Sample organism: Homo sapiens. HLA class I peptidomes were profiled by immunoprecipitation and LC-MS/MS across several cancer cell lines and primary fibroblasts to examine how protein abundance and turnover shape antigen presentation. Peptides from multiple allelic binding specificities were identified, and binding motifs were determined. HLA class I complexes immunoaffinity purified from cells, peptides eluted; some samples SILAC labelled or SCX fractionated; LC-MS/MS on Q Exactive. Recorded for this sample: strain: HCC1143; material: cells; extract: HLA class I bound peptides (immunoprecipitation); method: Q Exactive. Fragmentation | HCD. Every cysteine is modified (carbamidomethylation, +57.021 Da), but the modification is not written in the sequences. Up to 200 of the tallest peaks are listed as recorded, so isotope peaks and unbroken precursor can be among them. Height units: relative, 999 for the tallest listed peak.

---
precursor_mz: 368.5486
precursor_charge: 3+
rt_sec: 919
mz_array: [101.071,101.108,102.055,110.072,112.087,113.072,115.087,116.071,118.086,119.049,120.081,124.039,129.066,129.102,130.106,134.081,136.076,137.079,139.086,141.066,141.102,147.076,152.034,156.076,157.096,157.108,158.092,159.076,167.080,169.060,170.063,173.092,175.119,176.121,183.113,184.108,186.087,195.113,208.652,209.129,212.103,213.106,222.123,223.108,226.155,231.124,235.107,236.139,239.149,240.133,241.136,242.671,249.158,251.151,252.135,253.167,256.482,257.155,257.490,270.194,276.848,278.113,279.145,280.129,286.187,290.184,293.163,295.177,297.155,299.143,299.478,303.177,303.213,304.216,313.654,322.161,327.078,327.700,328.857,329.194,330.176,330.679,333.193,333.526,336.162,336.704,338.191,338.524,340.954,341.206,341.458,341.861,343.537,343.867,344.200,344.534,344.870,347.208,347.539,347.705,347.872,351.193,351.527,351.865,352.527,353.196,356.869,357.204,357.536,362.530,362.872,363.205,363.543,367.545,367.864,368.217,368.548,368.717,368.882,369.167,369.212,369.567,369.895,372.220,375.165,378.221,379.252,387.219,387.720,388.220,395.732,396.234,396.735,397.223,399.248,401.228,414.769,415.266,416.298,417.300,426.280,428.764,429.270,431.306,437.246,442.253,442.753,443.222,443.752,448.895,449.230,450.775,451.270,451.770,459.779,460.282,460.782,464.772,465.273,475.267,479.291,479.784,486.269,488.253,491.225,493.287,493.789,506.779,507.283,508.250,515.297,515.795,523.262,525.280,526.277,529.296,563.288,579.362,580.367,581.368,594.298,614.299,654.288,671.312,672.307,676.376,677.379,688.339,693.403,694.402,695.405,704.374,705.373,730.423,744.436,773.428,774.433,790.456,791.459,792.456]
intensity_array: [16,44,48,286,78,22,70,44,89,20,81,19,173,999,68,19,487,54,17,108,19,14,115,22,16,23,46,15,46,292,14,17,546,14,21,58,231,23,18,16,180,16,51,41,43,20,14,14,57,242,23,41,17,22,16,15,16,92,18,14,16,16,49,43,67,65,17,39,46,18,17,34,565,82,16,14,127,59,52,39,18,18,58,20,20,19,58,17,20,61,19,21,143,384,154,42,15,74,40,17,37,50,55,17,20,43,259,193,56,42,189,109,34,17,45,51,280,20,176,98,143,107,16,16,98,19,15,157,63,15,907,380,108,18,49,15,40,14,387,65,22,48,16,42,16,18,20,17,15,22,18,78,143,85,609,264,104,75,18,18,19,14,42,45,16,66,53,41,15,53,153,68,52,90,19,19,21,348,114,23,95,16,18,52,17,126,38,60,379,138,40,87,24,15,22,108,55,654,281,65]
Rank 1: GQKPNYIKR
Confidence: 99%
PTMs: none; Monoisotopic mass: 1102.6247 Da; Intensity explained: 58%; Species: Homo sapiens; Observed mass: 1102.624 Da
Labelled peaks: immonium Q at 101.071, immonium K at 101.108, immonium R-NH3 at 112.087, immonium Y at 136.076, immonium Y isotope at 137.079, y1-H2O+ at 157.108, a2+ at 158.092, b2-NH3+ at 169.060, b2-NH3+ isotope at 170.063, y1+ at 175.119, y1+ isotope at 176.121, internal-PN-CO at 184.108, b2+ at 186.087, y3++ at 208.652, internal-PN at 212.103, internal-PN isotope at 213.106, internal-KP at 226.155, internal-NY at 278.113, a3+ at 286.187, y4++ at 290.184, b3-NH3+ at 297.155, y2+ at 303.213, y2+ isotope at 304.216, b6-NH3++ at 336.162, y5++ at 347.208, parent-NH3+++ at 362.872, parent-NH3+++ isotope at 363.205, parent-NH3+++ 2nd isotope at 363.543, parent+++ at 368.548, parent+++ isotope at 368.882, internal-PNY at 375.165, y6-NH3++ at 387.219, y6-NH3++ isotope at 387.720, y6-NH3++ 2nd isotope at 388.220, y6++ at 395.732, y6++ isotope at 396.234, y6++ 2nd isotope at 396.735, y3+ at 416.298, y3+ isotope at 417.300, y7-NH3++ at 451.270, y7-NH3++ isotope at 451.770, y7++ at 459.779, y7++ isotope at 460.282, y7++ 2nd isotope at 460.782, internal-PNYI at 488.253, b5-NH3+ at 508.250, y8-NH3++ at 515.297, y8-NH3++ isotope at 515.795, b5+ at 525.280, y4+ at 579.362, y4+ isotope at 580.367, y4+ 2nd isotope at 581.368, b6-NH3+ at 671.312, y5-NH3+ at 676.376, y5-NH3+ isotope at 677.379, b6+ at 688.339, y5+ at 693.403, y5+ isotope at 694.402, y5+ 2nd isotope at 695.405, y6-NH3+ at 773.428, y6-NH3+ isotope at 774.433, y6+ at 790.456, y6+ isotope at 791.459, y6+ 2nd isotope at 792.456